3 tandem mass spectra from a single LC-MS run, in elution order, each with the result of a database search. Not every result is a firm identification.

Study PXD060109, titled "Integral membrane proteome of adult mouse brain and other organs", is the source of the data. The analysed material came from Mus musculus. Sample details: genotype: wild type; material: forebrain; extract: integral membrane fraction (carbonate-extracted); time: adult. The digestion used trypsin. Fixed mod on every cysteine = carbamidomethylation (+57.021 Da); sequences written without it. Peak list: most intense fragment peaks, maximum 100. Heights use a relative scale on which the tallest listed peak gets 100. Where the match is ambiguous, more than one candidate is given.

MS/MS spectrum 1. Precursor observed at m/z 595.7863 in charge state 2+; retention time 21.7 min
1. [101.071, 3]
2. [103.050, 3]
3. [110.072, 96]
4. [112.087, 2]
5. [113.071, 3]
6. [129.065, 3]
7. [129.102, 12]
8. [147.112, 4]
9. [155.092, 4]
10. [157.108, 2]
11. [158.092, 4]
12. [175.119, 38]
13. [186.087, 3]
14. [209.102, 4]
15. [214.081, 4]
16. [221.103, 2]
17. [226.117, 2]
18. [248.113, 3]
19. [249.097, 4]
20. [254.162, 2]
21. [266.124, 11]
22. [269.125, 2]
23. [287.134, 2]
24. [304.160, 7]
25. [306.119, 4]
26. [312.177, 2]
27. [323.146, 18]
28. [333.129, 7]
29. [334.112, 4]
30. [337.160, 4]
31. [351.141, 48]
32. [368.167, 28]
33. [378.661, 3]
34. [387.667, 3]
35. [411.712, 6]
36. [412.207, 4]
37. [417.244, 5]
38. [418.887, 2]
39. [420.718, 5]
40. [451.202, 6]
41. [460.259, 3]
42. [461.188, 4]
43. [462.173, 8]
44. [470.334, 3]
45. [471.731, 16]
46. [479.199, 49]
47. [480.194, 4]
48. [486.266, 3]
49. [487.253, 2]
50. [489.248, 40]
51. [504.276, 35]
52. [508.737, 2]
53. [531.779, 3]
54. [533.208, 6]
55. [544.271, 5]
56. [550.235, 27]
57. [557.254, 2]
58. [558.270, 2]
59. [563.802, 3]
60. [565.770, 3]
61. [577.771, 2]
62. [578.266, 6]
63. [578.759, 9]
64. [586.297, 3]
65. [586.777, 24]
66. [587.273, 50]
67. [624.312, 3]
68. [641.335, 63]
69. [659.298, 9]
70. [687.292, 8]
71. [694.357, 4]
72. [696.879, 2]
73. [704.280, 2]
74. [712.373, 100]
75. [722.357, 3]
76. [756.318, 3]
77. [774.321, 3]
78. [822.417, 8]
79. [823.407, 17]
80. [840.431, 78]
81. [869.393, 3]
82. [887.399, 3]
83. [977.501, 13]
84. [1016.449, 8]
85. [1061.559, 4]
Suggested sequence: (fo)-GQHQAHSLER, 90%
Chemical formula: C48H75N19O17; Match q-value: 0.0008; Protein: Myelin proteolipid protein (Plp1, P60202); Precursor neutral mass: 1189.558 Da; Stretches of unproven order: G1-Q2
What each peak is:
712.37,y(6)
110.07,immonium H
840.43,y(7)
641.34,y(5)
587.27,prec-NH3++
479.20,b(4)
351.14,b(3)
489.25,y(8)++
175.12,y(1)
504.28,y(4)
550.24,b(5)
586.78,prec-H2O++
323.15,a(3)
823.41,y(7)-NH3
266.12,internal-QH
659.30,a(6)
462.17,b(4)-NH3
687.29,b(6)
822.42,y(7)-H2O
1016.45,b(9)
333.13,b(3)-H2O
304.16,y(2)
533.21,b(5)-NH3
411.71,y(7)-H2O++
451.20,a(4)
420.72,y(7)++
544.27,y(9)-H2O++
417.24,y(3)
694.36,y(6)-H2O
158.09,y(1)-NH3
334.11,b(3)-NH3
412.21,y(7)-NH3++
209.10,internal-AH
337.16,internal-HQA
461.19,b(4)-H2O
214.08,b(2)
378.66,b(7)-H2O++
774.32,b(7)
624.31,y(5)-NH3
887.40,b(8)
869.39,b(8)-H2O
756.32,b(7)-H2O
101.07,immonium Q
486.27,y(4)-H2O
186.09,a(2)
387.67,b(7)++
112.09,immonium R-NH3
287.13,y(2)-NH3
487.25,y(4)-NH3
157.11,y(1)-H2O

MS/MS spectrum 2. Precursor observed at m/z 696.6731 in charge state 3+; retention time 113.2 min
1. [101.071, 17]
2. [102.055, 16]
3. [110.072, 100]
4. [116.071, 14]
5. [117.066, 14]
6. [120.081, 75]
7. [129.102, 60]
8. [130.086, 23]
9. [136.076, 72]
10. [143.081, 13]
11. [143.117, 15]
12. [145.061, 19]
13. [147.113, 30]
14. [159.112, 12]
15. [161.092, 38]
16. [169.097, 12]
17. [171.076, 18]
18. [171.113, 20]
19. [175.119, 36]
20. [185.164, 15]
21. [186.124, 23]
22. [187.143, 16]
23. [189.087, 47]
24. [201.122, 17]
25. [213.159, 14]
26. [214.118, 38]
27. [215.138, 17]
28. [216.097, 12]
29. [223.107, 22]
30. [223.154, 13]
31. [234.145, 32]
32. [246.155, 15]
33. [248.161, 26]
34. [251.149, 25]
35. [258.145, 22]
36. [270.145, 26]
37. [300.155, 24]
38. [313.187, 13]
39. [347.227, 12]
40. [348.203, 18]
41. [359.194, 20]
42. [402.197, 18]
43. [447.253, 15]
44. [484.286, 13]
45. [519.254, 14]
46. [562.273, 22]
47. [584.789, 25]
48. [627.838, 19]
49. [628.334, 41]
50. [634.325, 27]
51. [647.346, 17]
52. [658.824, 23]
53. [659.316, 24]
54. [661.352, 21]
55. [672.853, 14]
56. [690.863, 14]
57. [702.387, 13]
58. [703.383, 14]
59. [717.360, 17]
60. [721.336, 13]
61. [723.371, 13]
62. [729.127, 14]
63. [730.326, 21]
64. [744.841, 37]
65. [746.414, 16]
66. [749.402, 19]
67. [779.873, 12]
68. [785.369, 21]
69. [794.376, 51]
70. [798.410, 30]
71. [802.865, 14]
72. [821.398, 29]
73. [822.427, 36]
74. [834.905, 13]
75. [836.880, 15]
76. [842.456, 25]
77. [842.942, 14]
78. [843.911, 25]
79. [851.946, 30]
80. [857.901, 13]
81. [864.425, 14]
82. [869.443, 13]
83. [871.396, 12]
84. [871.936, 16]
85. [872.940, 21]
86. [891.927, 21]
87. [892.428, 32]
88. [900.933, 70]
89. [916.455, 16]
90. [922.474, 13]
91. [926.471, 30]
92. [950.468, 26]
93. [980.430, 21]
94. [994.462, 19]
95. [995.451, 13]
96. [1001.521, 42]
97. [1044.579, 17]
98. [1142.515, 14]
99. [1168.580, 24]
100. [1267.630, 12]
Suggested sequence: TSVNVVGDSFGAGIVYHLSK with a calcium ion in place of two protons (+37.947 Da) (unlocalised), 90%
Precursor neutral mass: 2086.997 Da
What each peak is:
110.07,immonium H
120.08,immonium F
136.08,immonium Y
900.93,y(17)++
129.10,y(1)-H2O
794.38,y(15)++
189.09,b(2)
161.09,a(2)
744.84,y(14)++
234.15,y(2)
892.43,y(17)-NH3++
147.11,y(1)
950.47,y(18)++
270.15,b(3)-H2O
843.91,y(16)++
130.09,y(1)-NH3
785.37,y(15)-H2O++
891.93,y(17)-H2O++
171.08,b(2)-H2O
402.20,b(4)
1044.58,y(10)
647.35,y(5)
746.41,y(6)
834.91,y(16)-H2O++
313.19,internal-VNV
484.29,y(4)
871.40,b(17)++
347.23,y(3)

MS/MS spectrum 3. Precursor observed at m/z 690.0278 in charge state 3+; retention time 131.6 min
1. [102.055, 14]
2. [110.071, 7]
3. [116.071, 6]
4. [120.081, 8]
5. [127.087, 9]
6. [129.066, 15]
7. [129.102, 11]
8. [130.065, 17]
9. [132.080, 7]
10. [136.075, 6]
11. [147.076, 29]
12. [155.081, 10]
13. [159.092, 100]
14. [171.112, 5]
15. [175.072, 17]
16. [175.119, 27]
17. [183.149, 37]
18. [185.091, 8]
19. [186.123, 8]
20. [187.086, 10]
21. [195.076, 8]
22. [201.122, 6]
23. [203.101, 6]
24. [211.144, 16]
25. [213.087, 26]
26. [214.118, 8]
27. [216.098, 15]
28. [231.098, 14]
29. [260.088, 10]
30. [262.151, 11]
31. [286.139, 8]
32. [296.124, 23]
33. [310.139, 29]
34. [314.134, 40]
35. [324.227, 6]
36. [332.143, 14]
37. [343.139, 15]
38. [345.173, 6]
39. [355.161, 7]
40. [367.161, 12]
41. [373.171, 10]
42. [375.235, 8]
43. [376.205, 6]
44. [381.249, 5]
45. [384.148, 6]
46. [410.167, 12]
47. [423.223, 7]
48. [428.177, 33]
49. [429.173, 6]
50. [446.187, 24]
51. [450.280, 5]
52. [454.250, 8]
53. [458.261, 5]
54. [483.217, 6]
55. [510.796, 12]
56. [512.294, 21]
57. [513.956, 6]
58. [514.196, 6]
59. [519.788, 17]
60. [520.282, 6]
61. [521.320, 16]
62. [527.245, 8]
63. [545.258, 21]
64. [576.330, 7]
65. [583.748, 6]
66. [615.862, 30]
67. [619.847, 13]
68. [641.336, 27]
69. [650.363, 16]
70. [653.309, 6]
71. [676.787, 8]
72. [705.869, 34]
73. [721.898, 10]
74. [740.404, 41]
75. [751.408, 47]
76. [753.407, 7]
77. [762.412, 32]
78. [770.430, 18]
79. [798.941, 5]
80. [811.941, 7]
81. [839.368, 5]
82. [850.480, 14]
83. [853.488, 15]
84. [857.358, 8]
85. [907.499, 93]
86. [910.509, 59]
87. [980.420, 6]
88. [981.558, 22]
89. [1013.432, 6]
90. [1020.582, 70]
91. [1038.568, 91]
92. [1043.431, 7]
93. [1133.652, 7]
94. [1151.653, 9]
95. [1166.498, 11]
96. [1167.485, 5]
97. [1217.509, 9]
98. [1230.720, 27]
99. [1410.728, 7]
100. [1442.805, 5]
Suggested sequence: (fo)-TTTNVLGDSLGAGIVEHLSR, 80%; or TT(fo)TNVLGDSLGAGIVEHLSR, 5%
These differ only in where the modification sits.
Protein: Excitatory amino acid transporter 1 (Slc1a3, P56564); Precursor neutral mass: 2067.062 Da
What each peak is under the best match:
1038.57,y(10)
910.51,y(8)
740.40,y(6)
314.13,b(3)-H2O
705.87,y(14)++
428.18,b(4)-H2O
762.41,y(15)++
641.34,y(5)
175.12,y(1)
213.09,b(2)-H2O
446.19,b(4)
545.26,b(5)
512.29,y(4)
519.79,y(10)++
853.49,y(7)
102.06,a(1)
332.14,b(3)
231.10,b(2)
619.85,y(12)++
262.15,y(2)
373.17,internal-LGDS
260.09,internal-GDS
1151.65,y(11)
286.14,internal-LGD
375.24,y(3)
527.25,b(5)-H2O
811.94,y(16)++
110.07,immonium H
753.41,y(15)-H2O++
1410.73,y(14)
576.33,y(11)++
203.10,a(2)